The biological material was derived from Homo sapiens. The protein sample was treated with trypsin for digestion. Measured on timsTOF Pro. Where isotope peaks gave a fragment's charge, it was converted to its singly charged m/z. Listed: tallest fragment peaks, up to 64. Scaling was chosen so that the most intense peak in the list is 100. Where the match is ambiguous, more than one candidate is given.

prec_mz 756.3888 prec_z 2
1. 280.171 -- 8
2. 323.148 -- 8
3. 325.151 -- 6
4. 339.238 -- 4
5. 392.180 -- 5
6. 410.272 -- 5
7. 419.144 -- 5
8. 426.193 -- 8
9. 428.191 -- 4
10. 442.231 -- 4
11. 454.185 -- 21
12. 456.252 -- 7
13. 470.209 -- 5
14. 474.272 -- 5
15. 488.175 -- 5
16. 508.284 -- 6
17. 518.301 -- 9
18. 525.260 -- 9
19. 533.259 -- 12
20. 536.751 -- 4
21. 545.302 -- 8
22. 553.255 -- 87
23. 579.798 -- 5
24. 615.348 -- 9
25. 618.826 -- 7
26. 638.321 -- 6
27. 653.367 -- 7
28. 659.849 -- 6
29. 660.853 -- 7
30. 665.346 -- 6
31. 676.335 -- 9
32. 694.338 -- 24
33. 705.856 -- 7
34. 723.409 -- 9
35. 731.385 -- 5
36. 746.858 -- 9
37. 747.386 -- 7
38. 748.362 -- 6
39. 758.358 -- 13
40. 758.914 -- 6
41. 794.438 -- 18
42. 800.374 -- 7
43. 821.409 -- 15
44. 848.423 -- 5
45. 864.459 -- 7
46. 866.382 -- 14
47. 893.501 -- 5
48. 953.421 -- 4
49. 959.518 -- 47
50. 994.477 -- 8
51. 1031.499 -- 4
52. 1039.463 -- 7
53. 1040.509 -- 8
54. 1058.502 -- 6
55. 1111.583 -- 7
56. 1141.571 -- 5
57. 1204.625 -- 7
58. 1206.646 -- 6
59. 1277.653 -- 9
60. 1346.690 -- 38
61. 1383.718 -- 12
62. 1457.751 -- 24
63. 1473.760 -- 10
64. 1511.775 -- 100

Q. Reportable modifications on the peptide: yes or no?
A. The answer is no.

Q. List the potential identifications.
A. GAGHMVPTDKPLAAF (99%)

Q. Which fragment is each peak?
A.
- 518.301: y5
- 959.518: y9
- 1383.718: y13
- 323.148: b4
- 454.185: b5
- 553.255: b6
- 866.382: b9
- 994.477: b10
- 1204.625: b12
- 638.321: b13^2
- 1346.690: b14
- 665.346: b14-17^2
- 426.193: a5
- 525.260: a6
- 747.386: precursor-18^2
- 1511.775: precursor
- 339.238: internal KPL
- 442.231: internal PTDK

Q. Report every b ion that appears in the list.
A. b4, b5, b6, b9, b10, b12, b13 and b14.

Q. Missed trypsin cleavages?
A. Count: 0.

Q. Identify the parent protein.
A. Lysosomal protective protein (CTSA, P10619), residues 454 to 468.

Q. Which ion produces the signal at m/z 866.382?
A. The ion b9 accounts for m/z 866.382: the first 9 residues (GAGHMVPTD), charge 1+.